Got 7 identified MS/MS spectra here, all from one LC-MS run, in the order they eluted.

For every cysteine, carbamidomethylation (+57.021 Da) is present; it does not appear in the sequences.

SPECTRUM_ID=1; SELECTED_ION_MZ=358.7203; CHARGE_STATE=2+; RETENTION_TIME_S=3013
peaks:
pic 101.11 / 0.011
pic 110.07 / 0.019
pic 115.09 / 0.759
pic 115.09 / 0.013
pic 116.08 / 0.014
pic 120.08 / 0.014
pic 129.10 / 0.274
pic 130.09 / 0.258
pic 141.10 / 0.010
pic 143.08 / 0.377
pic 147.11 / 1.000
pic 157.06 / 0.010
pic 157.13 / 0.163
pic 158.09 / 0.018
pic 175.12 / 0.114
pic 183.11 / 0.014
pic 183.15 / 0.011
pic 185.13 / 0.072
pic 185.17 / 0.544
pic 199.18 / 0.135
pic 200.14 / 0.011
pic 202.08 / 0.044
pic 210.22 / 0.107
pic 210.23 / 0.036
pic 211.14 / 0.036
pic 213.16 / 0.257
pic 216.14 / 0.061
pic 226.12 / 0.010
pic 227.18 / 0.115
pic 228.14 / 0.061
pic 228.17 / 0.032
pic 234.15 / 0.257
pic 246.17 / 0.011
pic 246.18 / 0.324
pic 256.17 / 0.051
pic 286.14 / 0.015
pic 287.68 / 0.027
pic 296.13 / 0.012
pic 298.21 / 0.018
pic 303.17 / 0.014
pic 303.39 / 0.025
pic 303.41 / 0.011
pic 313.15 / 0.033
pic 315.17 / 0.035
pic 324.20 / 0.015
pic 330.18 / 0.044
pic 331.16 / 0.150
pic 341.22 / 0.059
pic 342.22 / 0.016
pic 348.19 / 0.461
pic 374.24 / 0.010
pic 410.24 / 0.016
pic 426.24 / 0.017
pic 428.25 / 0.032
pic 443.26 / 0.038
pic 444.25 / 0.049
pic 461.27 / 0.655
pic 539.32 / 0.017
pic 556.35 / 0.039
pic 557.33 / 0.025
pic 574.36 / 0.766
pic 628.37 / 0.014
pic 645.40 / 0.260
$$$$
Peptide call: AALLNSK (firm)
Calculated monoisotopic mass: 715.4228 Da; Order not shown by the fragments: none
Fragment annotation: 147.11 -> y1+; 574.36 -> y5+; 115.09 -> a2+; 461.27 -> y4+; 348.19 -> y3+; 143.08 -> b2+; 129.10 -> y1-H2O+; 645.40 -> y6+; 130.09 -> y1-NH3+; 234.15 -> y2+; 157.13 -> internal AL-CO; 331.16 -> y3-NH3+; 199.18 -> internal LL-CO; 227.18 -> internal LL; 185.13 -> internal AL; 216.14 -> y2-H2O+; 228.14 -> internal LN; 341.22 -> internal LLN; 256.17 -> b3+; 444.25 -> y4-NH3+; 330.18 -> y3-H2O+; 202.08 -> internal NS; 556.35 -> y5-H2O+; 443.26 -> y4-H2O+; 315.17 -> internal LNS; 428.25 -> internal LLNS; 228.17 -> a3+; 287.68 -> y5++; 557.33 -> y5-NH3+; 298.21 -> internal ALL; 628.37 -> y6-NH3+; 101.11 -> imm. K; 200.14 -> internal LN-CO

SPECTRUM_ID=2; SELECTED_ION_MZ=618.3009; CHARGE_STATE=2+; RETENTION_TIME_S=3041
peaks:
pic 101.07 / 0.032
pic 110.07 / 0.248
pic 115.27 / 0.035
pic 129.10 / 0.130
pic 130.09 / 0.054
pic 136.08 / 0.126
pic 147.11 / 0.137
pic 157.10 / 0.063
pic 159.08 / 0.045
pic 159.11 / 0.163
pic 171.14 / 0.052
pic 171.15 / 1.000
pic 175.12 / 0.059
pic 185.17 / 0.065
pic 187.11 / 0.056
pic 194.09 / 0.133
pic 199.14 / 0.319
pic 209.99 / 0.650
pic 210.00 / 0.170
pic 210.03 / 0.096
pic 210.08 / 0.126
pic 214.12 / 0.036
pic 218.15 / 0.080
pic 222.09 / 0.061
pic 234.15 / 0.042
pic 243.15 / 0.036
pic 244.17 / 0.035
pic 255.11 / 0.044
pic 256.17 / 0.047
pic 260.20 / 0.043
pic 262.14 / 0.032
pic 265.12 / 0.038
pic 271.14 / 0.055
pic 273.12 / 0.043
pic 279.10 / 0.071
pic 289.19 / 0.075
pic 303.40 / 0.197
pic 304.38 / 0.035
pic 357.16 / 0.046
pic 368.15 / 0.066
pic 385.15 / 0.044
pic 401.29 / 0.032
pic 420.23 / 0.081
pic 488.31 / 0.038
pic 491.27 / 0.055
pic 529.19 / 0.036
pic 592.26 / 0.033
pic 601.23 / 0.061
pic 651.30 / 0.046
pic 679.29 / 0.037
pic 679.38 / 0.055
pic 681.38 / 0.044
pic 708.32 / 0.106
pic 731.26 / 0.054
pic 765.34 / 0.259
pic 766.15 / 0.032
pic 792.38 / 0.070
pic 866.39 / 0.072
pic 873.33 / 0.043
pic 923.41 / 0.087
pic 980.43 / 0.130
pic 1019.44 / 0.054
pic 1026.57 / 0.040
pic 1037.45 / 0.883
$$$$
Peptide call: VVGGGTGGCAMAAK (firm)
Calculated monoisotopic mass: 1234.5798 Da; Peptide ends: one end was not made by the enzyme; Order not shown by the fragments: none
Fragment annotation: 171.15 -> a2+; 1037.45 -> y12+; 199.14 -> b2+; 765.34 -> y8+; 147.11 -> y1+; 980.43 -> y11+; 129.10 -> y1-H2O+; 708.32 -> y7+; 923.41 -> y10+; 420.23 -> y4+; 218.15 -> y2+; 289.19 -> y3+; 866.39 -> y9+; 157.10 -> internal VG; 271.14 -> internal VGGG; 491.27 -> y5+; 1019.44 -> y12-H2O+; 130.09 -> y1-NH3+; 256.17 -> b3+; 651.30 -> y6+; 159.08 -> internal GT; 273.12 -> internal GGGT; 214.12 -> internal VGG

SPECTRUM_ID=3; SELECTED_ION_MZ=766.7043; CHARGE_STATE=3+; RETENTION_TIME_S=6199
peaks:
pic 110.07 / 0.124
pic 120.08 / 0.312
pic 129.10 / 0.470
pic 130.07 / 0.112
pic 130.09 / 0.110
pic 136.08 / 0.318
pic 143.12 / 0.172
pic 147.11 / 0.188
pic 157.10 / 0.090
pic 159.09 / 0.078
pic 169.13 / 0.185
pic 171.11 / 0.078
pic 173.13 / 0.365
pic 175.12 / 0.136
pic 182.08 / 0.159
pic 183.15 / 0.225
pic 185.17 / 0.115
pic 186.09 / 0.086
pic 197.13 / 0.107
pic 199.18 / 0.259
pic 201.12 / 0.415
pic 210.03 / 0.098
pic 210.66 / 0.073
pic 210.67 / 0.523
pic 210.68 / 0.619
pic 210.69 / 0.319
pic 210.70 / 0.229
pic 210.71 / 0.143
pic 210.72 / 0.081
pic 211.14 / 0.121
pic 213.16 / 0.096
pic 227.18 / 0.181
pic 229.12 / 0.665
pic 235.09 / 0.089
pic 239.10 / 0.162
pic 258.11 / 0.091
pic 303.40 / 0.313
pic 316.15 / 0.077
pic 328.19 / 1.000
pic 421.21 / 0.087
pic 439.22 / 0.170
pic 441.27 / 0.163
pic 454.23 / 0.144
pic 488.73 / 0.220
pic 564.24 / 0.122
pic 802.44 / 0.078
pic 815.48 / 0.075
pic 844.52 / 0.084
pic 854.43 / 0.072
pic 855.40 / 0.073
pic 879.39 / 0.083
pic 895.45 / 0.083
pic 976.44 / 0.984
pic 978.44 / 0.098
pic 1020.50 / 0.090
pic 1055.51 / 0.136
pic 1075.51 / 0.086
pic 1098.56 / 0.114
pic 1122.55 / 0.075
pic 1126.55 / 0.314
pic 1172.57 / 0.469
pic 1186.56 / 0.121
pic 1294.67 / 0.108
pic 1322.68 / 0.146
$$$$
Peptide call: SLN(deam)GRDPLSNAPVPISDEEMR (good)
Calculated monoisotopic mass: 2297.0958 Da; Order not shown by the fragments: S1-L2, G4-L8, S9-N10, I15-D17, E18-M20
Fragment annotation: 976.44 -> y8+; 1172.57 -> y10+; 201.12 -> b2+; 173.13 -> a2+; 1126.55 -> b11+; 488.73 -> y8++; 1322.68 -> b13+; 175.12 -> y1+; 1055.51 -> b10+; 564.24 -> y4+; 1098.56 -> a11+; 1075.51 -> y9+; 879.39 -> y7+; 316.15 -> b3+; 854.43 -> b8+

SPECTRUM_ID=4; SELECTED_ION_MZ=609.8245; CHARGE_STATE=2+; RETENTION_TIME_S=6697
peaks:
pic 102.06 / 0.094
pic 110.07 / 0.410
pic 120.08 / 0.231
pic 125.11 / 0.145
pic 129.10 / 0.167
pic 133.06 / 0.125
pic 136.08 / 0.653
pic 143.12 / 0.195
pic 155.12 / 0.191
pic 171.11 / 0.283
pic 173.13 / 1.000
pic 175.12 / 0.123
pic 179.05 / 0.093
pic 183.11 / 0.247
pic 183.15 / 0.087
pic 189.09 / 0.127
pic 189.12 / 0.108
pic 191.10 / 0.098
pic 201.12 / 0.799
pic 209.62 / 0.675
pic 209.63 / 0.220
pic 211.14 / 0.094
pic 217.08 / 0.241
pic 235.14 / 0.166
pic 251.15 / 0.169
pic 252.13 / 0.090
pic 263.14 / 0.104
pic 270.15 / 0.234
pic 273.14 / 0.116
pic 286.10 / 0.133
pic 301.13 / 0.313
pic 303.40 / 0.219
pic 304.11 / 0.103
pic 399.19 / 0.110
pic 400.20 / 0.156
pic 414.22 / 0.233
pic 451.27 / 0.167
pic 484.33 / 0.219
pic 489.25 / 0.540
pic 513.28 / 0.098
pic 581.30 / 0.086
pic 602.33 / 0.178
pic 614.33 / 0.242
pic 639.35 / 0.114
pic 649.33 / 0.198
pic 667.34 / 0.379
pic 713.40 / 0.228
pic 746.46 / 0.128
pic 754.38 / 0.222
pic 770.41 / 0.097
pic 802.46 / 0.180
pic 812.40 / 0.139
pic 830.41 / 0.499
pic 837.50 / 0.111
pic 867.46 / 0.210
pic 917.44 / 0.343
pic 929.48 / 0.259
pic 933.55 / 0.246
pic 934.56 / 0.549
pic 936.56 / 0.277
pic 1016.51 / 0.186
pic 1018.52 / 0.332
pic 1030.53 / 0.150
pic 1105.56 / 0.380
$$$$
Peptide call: LSSESLLHYVA (firm)
Calculated monoisotopic mass: 1217.6292 Da; Peptide ends: one end was not made by the enzyme; Order not shown by the fragments: S3-E4, S5-L6, V10-A11
Fragment annotation: 173.13 -> a2+; 201.12 -> b2+; 136.08 -> imm. Y; 489.25 -> y4+; 110.07 -> imm. H; 1105.56 -> y10+; 1018.52 -> y9+; 171.11 -> y2-H2O+; 183.11 -> b2-H2O+; 270.15 -> b3-H2O+; 414.22 -> internal LHY; 867.46 -> b8+; 802.46 -> y7+; 602.33 -> y5+; 451.27 -> internal SLLH; 400.20 -> internal HYV; 1030.53 -> b9+; 286.10 -> internal SSE-H2O; 399.19 -> b4-H2O+; 189.12 -> y2+; 304.11 -> internal SSE; 513.28 -> internal LHYV; 102.06 -> imm. E

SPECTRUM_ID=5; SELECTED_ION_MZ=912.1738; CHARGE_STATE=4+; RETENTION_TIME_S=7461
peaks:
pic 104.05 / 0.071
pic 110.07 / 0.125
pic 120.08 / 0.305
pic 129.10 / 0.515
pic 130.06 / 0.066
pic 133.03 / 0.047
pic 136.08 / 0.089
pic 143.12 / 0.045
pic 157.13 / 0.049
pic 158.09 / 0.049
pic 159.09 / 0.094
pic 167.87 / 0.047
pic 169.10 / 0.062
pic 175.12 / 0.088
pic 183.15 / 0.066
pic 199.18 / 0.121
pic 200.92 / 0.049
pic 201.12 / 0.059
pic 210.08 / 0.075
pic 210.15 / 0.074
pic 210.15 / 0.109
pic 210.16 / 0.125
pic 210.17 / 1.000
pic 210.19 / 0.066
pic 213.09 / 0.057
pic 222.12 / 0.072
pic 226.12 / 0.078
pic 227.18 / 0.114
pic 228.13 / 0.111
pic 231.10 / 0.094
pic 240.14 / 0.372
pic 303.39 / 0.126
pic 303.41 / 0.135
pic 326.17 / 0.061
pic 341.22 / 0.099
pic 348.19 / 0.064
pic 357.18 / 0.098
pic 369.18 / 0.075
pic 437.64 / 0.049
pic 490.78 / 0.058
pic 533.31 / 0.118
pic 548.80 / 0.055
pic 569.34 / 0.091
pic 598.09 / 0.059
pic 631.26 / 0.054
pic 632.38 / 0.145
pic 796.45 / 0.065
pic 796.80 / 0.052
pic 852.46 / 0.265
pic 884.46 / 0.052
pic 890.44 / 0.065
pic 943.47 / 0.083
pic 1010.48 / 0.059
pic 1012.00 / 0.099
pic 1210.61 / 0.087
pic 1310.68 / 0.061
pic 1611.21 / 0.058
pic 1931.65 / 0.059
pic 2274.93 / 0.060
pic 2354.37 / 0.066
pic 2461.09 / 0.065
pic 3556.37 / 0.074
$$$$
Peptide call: EKTEESLDDDCWLHSGDLGFVDDKGYVSLTGR selected as M+2 (good)
Calculated monoisotopic mass: 3642.6420 Da; Order not shown by the fragments: E1-L13, S15-V21, G25-Y26, S28-G31
Fragment annotation: 240.14 -> b2-H2O+; 120.08 -> imm. F; 852.46 -> y8+; 632.38 -> y6+; 110.07 -> imm. H; 533.31 -> y5+; 1012.00 -> y19++; 159.09 -> imm. W; 136.08 -> imm. Y; 175.12 -> y1+; 1210.61 -> y11+; 943.47 -> y18++; 490.78 -> y9++; 158.09 -> y1-NH3+

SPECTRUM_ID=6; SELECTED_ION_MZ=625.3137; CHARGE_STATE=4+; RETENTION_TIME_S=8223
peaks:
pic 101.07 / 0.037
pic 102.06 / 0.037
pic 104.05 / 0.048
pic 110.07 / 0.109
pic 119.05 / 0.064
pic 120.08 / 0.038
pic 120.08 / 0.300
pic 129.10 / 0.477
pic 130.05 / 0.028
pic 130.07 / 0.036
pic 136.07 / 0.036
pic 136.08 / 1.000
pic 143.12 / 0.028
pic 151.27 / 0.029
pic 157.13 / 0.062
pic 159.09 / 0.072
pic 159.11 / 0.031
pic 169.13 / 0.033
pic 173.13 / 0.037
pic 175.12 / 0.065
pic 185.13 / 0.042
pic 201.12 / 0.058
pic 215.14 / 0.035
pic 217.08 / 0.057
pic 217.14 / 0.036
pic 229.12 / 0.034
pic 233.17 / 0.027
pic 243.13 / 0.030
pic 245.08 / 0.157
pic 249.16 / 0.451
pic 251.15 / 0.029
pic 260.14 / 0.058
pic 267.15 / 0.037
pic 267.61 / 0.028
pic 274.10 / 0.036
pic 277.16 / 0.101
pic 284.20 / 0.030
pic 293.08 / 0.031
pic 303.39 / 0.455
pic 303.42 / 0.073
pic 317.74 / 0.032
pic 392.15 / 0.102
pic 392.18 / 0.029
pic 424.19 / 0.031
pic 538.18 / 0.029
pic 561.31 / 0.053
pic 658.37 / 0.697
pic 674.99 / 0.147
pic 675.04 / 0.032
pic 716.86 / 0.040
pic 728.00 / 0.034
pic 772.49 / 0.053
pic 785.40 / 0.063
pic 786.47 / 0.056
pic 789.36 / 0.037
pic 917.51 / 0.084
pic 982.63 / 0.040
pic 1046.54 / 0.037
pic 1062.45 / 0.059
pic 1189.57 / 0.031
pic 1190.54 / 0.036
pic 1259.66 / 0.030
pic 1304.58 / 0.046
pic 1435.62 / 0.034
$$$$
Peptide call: YLDEFFLHSADLEMKPSLWR selected as M+1 (firm)
Calculated monoisotopic mass: 2496.2148 Da; Order not shown by the fragments: Y1-L2, E4-L7, S9-L12, S17-W19
Fragment annotation: 136.08 -> imm. Y; 658.37 -> y5+; 249.16 -> a2+; 120.08 -> imm. F; 245.08 -> internal DE; 110.07 -> imm. H; 392.15 -> internal DEF; 277.16 -> b2+; 917.51 -> y7+; 159.09 -> imm. W; 175.12 -> y1+; 785.40 -> y13++; 260.14 -> internal MK; 201.12 -> internal SL; 217.08 -> internal DE-CO; 786.47 -> y6+; 561.31 -> y4+; 104.05 -> imm. M; 716.86 -> y12++; 173.13 -> internal SL-CO; 102.06 -> imm. E; 1046.54 -> y8+; 274.10 -> internal SAD; 215.14 -> internal LE-CO; 229.12 -> internal LD; 424.19 -> internal EFF; 243.13 -> internal LE; 251.15 -> internal LH; 392.18 -> b3+

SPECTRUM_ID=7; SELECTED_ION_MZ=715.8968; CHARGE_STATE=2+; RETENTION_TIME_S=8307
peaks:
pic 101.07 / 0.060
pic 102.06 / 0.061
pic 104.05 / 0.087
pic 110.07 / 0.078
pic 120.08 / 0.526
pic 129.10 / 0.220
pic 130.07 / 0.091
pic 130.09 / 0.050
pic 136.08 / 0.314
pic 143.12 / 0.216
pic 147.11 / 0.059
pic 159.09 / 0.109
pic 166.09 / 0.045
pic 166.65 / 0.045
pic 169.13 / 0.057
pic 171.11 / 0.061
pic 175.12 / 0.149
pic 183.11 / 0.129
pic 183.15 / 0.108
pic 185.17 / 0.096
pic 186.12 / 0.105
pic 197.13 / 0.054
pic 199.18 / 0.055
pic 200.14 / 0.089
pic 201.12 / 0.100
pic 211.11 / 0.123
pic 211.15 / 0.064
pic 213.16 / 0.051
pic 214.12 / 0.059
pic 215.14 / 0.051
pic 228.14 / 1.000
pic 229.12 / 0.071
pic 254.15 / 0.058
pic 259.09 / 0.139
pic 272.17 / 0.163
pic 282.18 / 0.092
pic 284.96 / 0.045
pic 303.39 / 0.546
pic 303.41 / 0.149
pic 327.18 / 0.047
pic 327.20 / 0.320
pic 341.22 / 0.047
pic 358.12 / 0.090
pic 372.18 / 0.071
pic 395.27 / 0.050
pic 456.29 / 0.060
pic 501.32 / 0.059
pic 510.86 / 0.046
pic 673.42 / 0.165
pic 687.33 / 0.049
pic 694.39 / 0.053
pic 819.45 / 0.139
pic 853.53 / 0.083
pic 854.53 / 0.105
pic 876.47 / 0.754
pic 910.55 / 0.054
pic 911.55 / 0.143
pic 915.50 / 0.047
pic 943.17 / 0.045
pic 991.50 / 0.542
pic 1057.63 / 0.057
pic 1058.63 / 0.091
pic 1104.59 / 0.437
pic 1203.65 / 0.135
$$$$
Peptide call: LNVIDGPITWFR (firm)
Calculated monoisotopic mass: 1429.7718 Da; Peptide ends: one end was not made by the enzyme; Order not shown by the fragments: L1-N2, P7-F11
Fragment annotation: 228.14 -> b2+; 876.47 -> y7+; 991.50 -> y8+; 120.08 -> imm. F; 1104.59 -> y9+; 327.20 -> b3+; 175.12 -> y1+; 819.45 -> y6+; 1203.65 -> y10+; 211.11 -> b2-NH3+; 159.09 -> imm. W; 183.15 -> internal PI-CO; 186.12 -> internal NV-CO; 201.12 -> internal ID-CO; 185.17 -> internal VI-CO; 200.14 -> a2+; 229.12 -> internal ID; 211.15 -> internal PI; 214.12 -> internal NV; 197.13 -> internal IT-H2O; 213.16 -> internal VI; 215.14 -> internal IT

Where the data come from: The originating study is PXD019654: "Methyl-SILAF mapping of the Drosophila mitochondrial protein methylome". The sample originates from Drosophila melanogaster. The digest was prepared with trypsin. Fragmentation method: HCD.